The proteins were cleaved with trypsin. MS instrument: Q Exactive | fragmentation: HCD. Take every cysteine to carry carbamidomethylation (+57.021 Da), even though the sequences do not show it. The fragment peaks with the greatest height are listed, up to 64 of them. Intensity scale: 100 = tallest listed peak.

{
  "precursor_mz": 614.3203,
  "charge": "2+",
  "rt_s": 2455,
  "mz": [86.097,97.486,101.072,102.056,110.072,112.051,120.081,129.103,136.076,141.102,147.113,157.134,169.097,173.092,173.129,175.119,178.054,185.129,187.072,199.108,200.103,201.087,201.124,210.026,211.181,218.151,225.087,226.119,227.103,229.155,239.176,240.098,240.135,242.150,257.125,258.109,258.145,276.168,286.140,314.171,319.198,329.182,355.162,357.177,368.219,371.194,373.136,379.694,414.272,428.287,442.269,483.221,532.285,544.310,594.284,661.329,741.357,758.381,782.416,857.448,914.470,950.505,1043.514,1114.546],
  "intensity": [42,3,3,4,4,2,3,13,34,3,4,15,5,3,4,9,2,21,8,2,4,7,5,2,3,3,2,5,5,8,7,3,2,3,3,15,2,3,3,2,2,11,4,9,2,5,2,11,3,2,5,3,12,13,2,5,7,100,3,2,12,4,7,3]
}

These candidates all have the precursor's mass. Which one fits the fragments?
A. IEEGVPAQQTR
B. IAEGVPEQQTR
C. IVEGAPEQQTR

B fits best. Matching b and y ions: 4 for A, 13 for B and 7 for C.

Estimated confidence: 99%
Identified fragments: 86.097 [imm L/I], 101.072 [imm Q], 102.056 [imm E], 157.134 [a2], 173.092 [int(AE-CO)], 175.119 [y1], 185.129 [b2], 187.072 [int(EG)], 199.108 [int(PE-CO)], 201.087 [int(AE)], 227.103 [int(PE)], 240.098 [int(EQ-H2O)], 257.125 [int(QQ)], 258.109 [int(EQ)], 276.168 [y2], 286.140 [int(EGV)], 314.171 [b3], 355.162 [int(PEQ)], 357.177 [int(AEGV)], 371.194 [b4], 379.694 [y6^2], 483.221 [int(PEQQ)], 532.285 [y4], 661.329 [y5], 741.357 [y6-NH3], 758.381 [y6], 857.448 [y7], 914.470 [y8], 1043.514 [y9], 1114.546 [y10]